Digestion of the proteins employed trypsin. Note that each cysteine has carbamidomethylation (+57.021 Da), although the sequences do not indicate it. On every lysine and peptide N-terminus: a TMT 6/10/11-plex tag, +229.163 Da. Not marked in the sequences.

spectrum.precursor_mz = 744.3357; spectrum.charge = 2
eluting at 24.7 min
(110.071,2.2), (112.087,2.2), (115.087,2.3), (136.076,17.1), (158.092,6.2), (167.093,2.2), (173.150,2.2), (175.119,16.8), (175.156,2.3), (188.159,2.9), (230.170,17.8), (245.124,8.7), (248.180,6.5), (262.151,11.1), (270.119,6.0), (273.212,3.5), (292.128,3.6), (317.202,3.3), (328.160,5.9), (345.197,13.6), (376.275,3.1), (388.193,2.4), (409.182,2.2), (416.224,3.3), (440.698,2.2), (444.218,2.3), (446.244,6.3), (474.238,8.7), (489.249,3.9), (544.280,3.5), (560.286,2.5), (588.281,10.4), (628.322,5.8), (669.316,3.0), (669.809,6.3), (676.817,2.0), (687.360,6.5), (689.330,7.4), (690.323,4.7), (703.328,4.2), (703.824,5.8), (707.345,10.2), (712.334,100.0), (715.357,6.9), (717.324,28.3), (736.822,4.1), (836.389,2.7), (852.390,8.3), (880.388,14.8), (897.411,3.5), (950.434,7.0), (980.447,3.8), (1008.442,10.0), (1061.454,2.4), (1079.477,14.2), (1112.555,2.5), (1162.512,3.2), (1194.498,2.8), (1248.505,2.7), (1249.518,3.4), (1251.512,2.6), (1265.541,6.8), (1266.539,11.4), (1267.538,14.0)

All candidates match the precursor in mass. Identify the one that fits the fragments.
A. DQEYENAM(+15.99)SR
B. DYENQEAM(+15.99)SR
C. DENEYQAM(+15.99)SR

It's C: DENEYQAM(+15.99)SR. Matched b and y ions: 6 for A, 6 for B and 10 for C.

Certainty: 0.99
Annotation: imm R-NH3 (112.087), imm Y (136.076), y1-NH3 (158.092), y1 (175.119), intact tag (230.170), y2-NH3 (245.124), y2 (262.151), a1 (317.202), b1 (345.197), y3 (409.182), y4-CH4SO (416.224), a2 (446.244), b2 (474.238), y5-CH4SO (544.280), a3 (560.286), b3 (588.281), a4 (689.330), y6-CH4SO (707.345), parent-CH4SO++ (712.334), b4 (717.324), y7-CH4SO (836.389), a5 (852.390), b5 (880.388), y8-CH4SO (950.434), a6 (980.447), b6 (1008.442), b7 (1079.477), b8-CH4SO (1162.512)